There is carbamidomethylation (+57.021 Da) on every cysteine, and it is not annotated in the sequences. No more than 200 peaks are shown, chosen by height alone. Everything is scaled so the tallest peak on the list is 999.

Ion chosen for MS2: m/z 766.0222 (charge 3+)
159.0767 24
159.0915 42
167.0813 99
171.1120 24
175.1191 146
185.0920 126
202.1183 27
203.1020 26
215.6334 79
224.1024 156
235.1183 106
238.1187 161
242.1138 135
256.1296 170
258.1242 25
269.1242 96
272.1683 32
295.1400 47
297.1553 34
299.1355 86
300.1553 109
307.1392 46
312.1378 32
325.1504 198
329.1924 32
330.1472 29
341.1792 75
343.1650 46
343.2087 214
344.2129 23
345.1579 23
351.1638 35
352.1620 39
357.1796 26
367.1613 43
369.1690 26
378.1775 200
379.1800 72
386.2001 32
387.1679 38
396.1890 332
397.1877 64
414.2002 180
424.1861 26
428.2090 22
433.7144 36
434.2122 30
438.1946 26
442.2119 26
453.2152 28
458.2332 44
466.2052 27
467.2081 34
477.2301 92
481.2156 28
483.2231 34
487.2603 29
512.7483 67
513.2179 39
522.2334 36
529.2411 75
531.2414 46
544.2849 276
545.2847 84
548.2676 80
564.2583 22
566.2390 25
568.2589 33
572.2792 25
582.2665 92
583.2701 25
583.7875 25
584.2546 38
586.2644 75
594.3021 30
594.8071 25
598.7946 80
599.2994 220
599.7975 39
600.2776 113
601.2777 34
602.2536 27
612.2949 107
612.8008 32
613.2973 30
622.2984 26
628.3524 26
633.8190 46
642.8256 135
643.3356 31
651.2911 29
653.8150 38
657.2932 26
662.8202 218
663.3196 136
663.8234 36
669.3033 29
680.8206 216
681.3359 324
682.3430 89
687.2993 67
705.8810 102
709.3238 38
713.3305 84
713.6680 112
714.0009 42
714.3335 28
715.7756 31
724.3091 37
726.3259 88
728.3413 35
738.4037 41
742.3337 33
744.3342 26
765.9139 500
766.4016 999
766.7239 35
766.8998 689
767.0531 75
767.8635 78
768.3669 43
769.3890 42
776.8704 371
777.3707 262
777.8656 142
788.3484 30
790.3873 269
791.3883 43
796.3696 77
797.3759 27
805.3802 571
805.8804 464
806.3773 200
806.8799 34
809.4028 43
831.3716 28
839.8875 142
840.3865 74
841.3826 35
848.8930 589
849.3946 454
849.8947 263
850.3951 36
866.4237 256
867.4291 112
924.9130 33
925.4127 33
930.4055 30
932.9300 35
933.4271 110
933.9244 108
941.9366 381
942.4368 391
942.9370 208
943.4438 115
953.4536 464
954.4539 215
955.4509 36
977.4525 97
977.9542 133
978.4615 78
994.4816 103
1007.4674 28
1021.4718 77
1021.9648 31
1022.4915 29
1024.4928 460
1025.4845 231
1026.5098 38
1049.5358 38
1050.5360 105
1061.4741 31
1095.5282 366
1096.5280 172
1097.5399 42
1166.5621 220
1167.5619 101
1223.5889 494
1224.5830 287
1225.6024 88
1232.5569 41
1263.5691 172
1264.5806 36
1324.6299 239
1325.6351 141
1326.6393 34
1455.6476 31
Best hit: TGPSAWSGPMTGAAASGQHGGTGPR
Chance of being right: 99%
Mods: none
Elemental formula: C95H146N32O33S
Monoisotopic mass: 2295.0451 Da
Precursor error: -0.1 ppm
Explained intensity: 67%
Cleavages seen: 22 of 24
Observed mass: 2295.045 Da
Fragment matches: 159.08 (b2), 159.09 (W immonium), 167.08 (internal PS-H2O), 175.12 (y1), 185.09 (internal PS), 224.10 (internal GPS-H2O), 238.12 (b3-H2O), 242.11 (internal GPS), 256.13 (b3), 258.12 (internal AW), 272.17 (y2), 312.14 (internal PMT-H2O), 325.15 (b4-H2O), 329.19 (y3), 330.15 (internal PMT), 341.18 (y7^2+), 343.17 (b4), 345.16 (internal SAW), 386.20 (a5), 387.17 (internal GPMT), 396.19 (b5-H2O), 414.20 (b5), 433.71 (y9^2+), 434.21 (y9^2+ isotope), 442.21 (internal PSAW), 477.23 (y10^2+), 487.26 (y5), 512.75 (y11^2+), 529.24 (internal PSAWS), 544.28 (y6), 545.28 (y6 isotope), 548.27 (y12^2+), 572.28 (a6), 582.27 (b6-H2O), 583.27 (b6-H2O isotope), 583.79 (y13^2+), 586.26 (internal PSAWSG), 600.28 (b6), 601.28 (b6 isotope), 612.29 (y14^2+), 612.80 (y14^2+ isotope), 613.30 (y14^2+ 2nd isotope), 653.82 (y15-H2O^2+), 662.82 (y15^2+), 663.32 (y15^2+ isotope), 663.82 (y15^2+ 2nd isotope), 669.30 (b7-H2O), 681.34 (y7), 682.34 (y7 isotope), 713.33 (y23^3+), 713.67 (y23^3+ isotope), 714.00 (y23^3+ 2nd isotope), 714.33 (y23^3+ 3rd isotope), 726.33 (b8-H2O), 728.34 (y16^2+), 744.33 (b8), 767.86 (y17-H2O^2+), 768.37 (y17-H2O^2+ isotope), 776.87 (y17^2+), 777.37 (y17^2+ isotope), 777.87 (y17^2+ 2nd isotope), 796.37 (y18-H2O^2+), 805.38 (y18^2+), 805.88 (y18^2+ isotope), 806.38 (y18^2+ 2nd isotope), 806.88 (y18^2+ 3rd isotope), 809.40 (y8), 839.89 (y19-H2O^2+), 840.39 (y19-H2O^2+ isotope), 848.89 (y19^2+), 849.39 (y19^2+ isotope), 849.89 (y19^2+ 2nd isotope), 850.40 (y19^2+ 3rd isotope), 866.42 (y9), 867.43 (y9 isotope), 924.91 (b21-H2O^2+), 925.41 (b21-H2O^2+ isotope), 932.93 (y20-H2O^2+), 933.43 (y20-NH3^2+), 933.92 (y20-NH3^2+ isotope), 941.94 (y20^2+), 942.44 (y20^2+ isotope), 942.94 (y20^2+ 2nd isotope), 943.44 (y20^2+ 3rd isotope), 953.45 (y10), 954.45 (y10 isotope), 955.45 (y10 2nd isotope), 977.45 (y21^2+), 977.95 (y21^2+ isotope), 978.46 (y21^2+ 2nd isotope), 1007.47 (y11-NH3), 1024.49 (y11), 1061.47 (b24^2+), 1095.53 (y12), 1096.53 (y12 isotope), 1097.54 (y12 2nd isotope), 1166.56 (y13), 1167.56 (y13 isotope), 1223.59 (y14), 1224.58 (y14 isotope), 1324.63 (y15), 1325.64 (y15 isotope), 1326.64 (y15 2nd isotope)

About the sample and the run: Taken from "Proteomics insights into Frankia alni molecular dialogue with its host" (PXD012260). Biological source: Frankia alni ACN14a. Conditions of this sample: strain: ACN14a. Peptides were produced with trypsin as the protease. Data were collected on Q Exactive.